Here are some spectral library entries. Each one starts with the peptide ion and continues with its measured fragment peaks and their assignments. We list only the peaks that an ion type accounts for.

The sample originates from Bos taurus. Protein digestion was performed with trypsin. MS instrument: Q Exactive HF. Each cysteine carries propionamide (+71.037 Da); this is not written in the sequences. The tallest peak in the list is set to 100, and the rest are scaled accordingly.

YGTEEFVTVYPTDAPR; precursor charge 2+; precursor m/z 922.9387
175.1195   13 <y1>,
304.1289   13 <b3-H2O>,
343.2086   32 <y3>,
406.1620   15 <internal EEF>,
656.3367   48 <y6>,
819.4048   79 <y7>,
918.4715   26 <y8>,
1019.5098   100 <y9>,
1118.5874   41 <y10>,
1265.6580   31 <y11>,
1394.7058   17 <y12>
Probability: 0.99